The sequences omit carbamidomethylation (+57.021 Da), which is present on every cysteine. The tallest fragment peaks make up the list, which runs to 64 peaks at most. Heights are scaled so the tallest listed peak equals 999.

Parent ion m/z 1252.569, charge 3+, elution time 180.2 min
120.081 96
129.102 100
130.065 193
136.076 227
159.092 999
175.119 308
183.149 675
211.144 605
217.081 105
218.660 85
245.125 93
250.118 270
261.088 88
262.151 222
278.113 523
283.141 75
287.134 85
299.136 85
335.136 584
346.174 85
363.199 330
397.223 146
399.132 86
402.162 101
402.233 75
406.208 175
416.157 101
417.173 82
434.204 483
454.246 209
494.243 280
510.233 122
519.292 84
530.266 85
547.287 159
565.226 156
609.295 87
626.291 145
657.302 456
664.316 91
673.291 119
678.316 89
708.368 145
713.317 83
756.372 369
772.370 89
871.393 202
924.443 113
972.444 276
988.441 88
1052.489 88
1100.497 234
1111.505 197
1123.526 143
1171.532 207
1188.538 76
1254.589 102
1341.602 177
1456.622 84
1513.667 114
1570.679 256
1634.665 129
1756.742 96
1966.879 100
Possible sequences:
1) NYGVIYDTNAWTDVLPLWGGDSM(ox)AQTDVYMTSR	almost certain
Modified residues: oxidation on M23 | Theoretical neutral mass: 3754.6920 Da | Backbone bonds with an ion: 17 of 32 | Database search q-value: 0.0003 | Precursor neutral mass: 3754.685 Da | Residues whose order the peaks leave open: N1-Y2, Y6-A10, W11-D13, V14-W18, G19-M23
Interpreted peaks: 175.12: y1; 262.15: y2; 363.20: y3; 494.24: y4; 657.30: y5; 756.37: y6; 871.39: y7; 972.44: y8; 1100.50: y9; 1171.53: y10; 1634.67: y15; 278.11: b2; 335.14: b3; 434.20: b4; 547.29: b5; 1111.51: b10; 1513.67: b13; 245.13: y2-NH3; 346.17: y3-NH3; 1341.60: y12-CH4SO; 1570.68: y15-CH4SO; 261.09: b2-NH3; 417.17: b4-NH3; 530.27: b5-NH3; 250.12: a2; 406.21: a4; 519.29: a5; 183.15: internal LP-CO; 211.14: internal LP; 217.08: internal DT; 287.13: internal TNA; 397.22: internal PLW; 402.16: internal DTNA; 416.16: internal WGGD; 454.25: internal PLWG; 626.29: internal PLWGGD; 136.08: immonium Y; 159.09: immonium W

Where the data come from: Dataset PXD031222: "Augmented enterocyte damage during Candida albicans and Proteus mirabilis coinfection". Species listed for the study: Candida albicans and Proteus mirabilis HI4320. Sample conditions: strain: HI4320; medium: KBM cell culture medium; treatment: none (unconditioned medium); time: 5 h. Protein digestion was performed with trypsin. Mass spectrometer used: Q Exactive HF.